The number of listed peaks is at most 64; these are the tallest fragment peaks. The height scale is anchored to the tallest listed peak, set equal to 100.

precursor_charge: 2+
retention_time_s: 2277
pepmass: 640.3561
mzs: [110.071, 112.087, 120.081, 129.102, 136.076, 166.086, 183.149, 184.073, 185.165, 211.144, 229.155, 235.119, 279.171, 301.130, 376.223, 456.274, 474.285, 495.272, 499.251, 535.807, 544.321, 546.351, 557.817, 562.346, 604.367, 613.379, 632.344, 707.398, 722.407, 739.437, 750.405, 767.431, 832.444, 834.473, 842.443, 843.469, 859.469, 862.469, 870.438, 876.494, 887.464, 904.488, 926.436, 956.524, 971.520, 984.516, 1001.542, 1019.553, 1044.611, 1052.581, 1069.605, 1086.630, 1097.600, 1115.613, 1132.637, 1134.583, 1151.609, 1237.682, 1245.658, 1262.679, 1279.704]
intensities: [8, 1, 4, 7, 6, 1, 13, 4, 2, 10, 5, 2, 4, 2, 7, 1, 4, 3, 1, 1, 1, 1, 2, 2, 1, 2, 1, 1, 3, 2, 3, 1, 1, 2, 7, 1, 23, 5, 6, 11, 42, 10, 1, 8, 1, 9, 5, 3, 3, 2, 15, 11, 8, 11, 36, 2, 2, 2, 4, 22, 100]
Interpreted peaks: 1279.704 [precursor], 887.464 [b6-NH3], 876.494 [a6], 904.488 [b6], 984.516 [b7-NH3], 1097.600 [b8-NH3], 110.071 [H immonium], 376.223 [y3], 136.076 [Y immonium], 1001.542 [b7], 120.081 [F immonium], 279.171 [y2], 495.272 [y4-H2O], 750.405 [b5-NH3], 739.437 [a5], 1134.583 [y8-NH3], 1151.609 [y8], 557.817 [b8++], 604.367 [b4], 112.087 [R-NH3 immonium], 832.444 [y6], 166.086 [y1], 971.520 [y7-NH3], 767.431 [b5]
Possible identities:
* KYRRYHPLF, 0.99
Molecular formula: C62H90N18O12
Calculated monoisotopic mass: 1278.6986 Da
Matched intensity: 51%
Backbone bonds with an ion: 7 of 8
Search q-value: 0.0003
Species: Homo sapiens
Neutral mass: 1278.698 Da
Residues the ladder does not order: Y2-R3

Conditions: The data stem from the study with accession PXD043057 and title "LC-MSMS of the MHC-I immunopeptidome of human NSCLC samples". Species of origin: Homo sapiens. Sample conditions: material: lung tumor tissue; clinical group: non-small cell lung carcinoma; extract: MHC class I immunoprecipitation (W6/32), eluted peptides. These peptides were analyzed without prior protease digestion. Measured on orbitrap.